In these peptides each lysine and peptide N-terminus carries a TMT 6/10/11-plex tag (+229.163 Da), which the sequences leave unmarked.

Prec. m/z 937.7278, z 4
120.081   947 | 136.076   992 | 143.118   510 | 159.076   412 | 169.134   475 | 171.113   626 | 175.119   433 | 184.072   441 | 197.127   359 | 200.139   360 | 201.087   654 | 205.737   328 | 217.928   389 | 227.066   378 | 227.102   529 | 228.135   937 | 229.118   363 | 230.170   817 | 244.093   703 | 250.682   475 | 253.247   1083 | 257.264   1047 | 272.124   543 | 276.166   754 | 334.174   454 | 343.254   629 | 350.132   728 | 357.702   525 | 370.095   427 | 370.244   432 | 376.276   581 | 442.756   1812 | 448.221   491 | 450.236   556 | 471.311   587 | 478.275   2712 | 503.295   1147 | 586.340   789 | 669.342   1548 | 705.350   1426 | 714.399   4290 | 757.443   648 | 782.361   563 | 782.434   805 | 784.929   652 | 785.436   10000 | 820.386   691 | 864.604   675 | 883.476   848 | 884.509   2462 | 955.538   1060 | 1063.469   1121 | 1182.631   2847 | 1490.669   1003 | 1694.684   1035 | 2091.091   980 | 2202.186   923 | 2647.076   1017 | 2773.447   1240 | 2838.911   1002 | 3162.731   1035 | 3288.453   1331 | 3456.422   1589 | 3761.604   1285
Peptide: LQDAGAVASSAAAEIYGLNILAQDIQDDSDNITR (90%)
Formula: C156[13C]4H260N43[15N]O59
Calculated mass: 3746.8802 Da
Mass error: +0.5 ppm
Matched intensity: 55%
Backbone bonds with an ion: 14 of 33
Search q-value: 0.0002
Protein match: Arogenate dehydratase (KIW84_076070, A0A9D4VVI0)
Protein positions: 250-283
Species: Pisum sativum
Precursor neutral mass: 3746.882 Da
Order not fixed by the main ion series: A4-G5, S9-L21, A22-I25, Q26-D27, S29-D30, N31-I32
Fragment ions: 136.076 (Imm-Y); 143.118 (AV-28 internal); 159.076 (AS internal); 171.113 (AV internal); 175.119 (y(1)); 200.139 (LN-28 internal); 201.087 (AE internal); 228.135 (LN internal); 229.118 (DI internal); 230.170 (intact tag); 244.093 (QD internal); 272.124 (AAE internal); 276.166 (y(2)); 334.174 (IYG internal); 343.254 (b(1)); 448.221 (YGLN internal); 471.311 (b(2)); 503.295 (y(4)); 586.340 (b(3)); 705.350 (y(6)); 714.399 (b(5)); 757.443 (a(6)); 785.436 (b(6)); 820.386 (y(7)); 884.509 (b(7)); 955.538 (b(8)); 1063.469 (y(9)); 1182.631 (b(11)-18); 1490.669 (y(13))

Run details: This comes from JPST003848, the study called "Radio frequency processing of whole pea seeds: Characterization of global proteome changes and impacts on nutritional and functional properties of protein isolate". Species sampled: Lathyrus oleraceus subsp. oleraceus. Sample conditions: material: seed protein isolate. Digest: trypsin. What were the spectra measured on? Q Exactive.